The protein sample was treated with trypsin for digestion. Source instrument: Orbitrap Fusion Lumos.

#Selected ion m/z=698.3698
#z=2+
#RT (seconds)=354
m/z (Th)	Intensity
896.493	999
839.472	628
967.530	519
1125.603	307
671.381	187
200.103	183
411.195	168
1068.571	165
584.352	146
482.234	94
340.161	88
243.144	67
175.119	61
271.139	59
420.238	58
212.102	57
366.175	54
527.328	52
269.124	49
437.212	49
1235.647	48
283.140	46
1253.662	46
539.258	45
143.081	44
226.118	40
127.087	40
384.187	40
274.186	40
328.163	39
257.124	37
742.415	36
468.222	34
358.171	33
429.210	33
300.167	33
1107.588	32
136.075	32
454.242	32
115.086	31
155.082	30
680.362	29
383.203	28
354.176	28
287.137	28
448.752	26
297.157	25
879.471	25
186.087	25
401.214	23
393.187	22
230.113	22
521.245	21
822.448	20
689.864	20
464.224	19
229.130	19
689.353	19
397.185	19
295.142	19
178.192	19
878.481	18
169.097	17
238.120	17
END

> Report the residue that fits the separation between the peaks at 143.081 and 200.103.
Measured gap 57.022 versus residue mass 57.021: a match to glycine (G).

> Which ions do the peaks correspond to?
m/z 115.086: a2
m/z 127.087: int. GP-28
m/z 143.081: b2
m/z 155.082: int. GP
m/z 169.097: int. PA
m/z 175.119: y1
m/z 186.087: int. GAG
m/z 200.103: b3
m/z 212.102: int. GPG
m/z 226.118: int. AGP
m/z 230.113: int. AGT
m/z 243.144: a4
m/z 257.124: int. AGAG
m/z 271.139: b4
m/z 274.186: y2
m/z 297.157: int. AGPA
m/z 300.167: a5
m/z 328.163: b5
m/z 401.214: a6
m/z 411.195: b6-18
m/z 420.238: y9(2+)
m/z 429.210: b6
m/z 448.752: y10(2+)
m/z 482.234: b7-18
m/z 527.328: y5
m/z 539.258: b8-18
m/z 584.352: y6
m/z 671.381: y7
m/z 689.353: p-18(2+)
m/z 689.864: p-17(2+)
m/z 742.415: y8
m/z 822.448: y9-17
m/z 839.472: y9
m/z 878.481: y10-18
m/z 879.471: y10-17
m/z 896.493: y10
m/z 967.530: y11
m/z 1068.571: y12
m/z 1107.588: y13-18
m/z 1125.603: y13
m/z 1235.647: y15-18
m/z 1253.662: y15

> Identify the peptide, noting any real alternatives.
AAGAGTAGPASGPGVVR - high, 99%

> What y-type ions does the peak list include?
y1, y2, y5, y6, y7, y8, y9, y10, y11, y12, y13 and y15.